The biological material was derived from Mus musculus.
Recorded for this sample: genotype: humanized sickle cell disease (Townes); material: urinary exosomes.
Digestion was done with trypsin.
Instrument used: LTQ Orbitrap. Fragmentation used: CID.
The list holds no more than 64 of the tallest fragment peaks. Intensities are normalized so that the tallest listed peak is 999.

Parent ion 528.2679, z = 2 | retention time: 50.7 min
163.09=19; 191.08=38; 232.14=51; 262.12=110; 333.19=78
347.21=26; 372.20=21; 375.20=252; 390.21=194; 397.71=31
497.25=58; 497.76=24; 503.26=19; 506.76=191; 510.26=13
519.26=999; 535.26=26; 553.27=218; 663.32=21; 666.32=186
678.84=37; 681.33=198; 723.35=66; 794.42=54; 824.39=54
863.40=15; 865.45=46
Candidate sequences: {"(+43.01)-FAIQYGTGR": "90%"}
Elemental formula: C47H70N14O14; Calculated monoisotopic mass: 1054.5196 Da; Backbone bonds with an ion: 7 of 8; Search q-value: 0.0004; From protein: Napsin-A (Napsa, O09043); Protein positions: 132-140; Species: Mus musculus; Measured neutral mass: 1054.521 Da; Order not fixed by the main ion series: G8-R9
What each peak is:
- 163.09: a1+
- 191.08: b1+
- 232.14: y2+
- 262.12: b2+
- 333.19: y3+
- 347.21: a3+
- 372.20: y4-H2O+
- 375.20: b3+
- 390.21: y4+
- 397.71: y7++
- 503.26: b4+
- 519.26: prec-H2O++
- 535.26: y5-H2O+
- 553.27: y5+
- 663.32: y6-H2O+
- 666.32: b5+
- 681.33: y6+
- 723.35: b6+
- 794.42: y7+
- 824.39: b7+
- 863.40: b8-H2O+
- 865.45: y8+